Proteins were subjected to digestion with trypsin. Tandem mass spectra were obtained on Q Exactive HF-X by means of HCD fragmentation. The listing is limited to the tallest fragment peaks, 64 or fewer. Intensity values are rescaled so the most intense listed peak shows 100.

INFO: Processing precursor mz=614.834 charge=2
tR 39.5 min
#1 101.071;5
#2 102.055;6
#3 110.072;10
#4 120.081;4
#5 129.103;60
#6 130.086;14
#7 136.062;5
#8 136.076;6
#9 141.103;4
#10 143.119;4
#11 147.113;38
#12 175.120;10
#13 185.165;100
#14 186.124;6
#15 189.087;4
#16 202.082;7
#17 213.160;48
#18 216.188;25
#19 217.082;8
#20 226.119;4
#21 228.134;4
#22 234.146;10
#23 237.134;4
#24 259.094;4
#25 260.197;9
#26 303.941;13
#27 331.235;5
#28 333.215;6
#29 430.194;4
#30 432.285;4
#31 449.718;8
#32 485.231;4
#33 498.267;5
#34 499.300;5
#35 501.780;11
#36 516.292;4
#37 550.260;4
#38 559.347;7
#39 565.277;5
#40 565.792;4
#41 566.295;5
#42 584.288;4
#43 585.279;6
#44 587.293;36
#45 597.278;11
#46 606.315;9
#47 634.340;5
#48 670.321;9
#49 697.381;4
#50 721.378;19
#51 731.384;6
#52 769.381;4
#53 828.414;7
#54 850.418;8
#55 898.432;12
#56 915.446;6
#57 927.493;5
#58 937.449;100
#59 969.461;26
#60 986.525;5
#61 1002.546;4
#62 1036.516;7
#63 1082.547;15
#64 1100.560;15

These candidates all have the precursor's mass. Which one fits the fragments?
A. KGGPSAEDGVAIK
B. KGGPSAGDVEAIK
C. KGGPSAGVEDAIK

Result: B, KGGPSAGDVEAIK. Matched b and y ions by option: 13 for A, 16 for B and 13 for C.

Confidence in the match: confident, 99%
Assignments: 102.055 (imm E) | 129.103 (y1-H2O) | 130.086 (y1-NH3) | 147.113 (y1) | 186.124 (b2) | 226.119 (b3-NH3) | 260.197 (y2) | 331.235 (y3) | 449.718 (b10^2+) | 485.231 (b11^2+) | 498.267 (b6) | 559.347 (y5) | 606.315 (p-NH3^2+) | 670.321 (b8) | 731.384 (y7) | 769.381 (b9) | 898.432 (b10) | 969.461 (b11) | 986.525 (y10) | 1082.547 (b12) | 1100.560 (y12)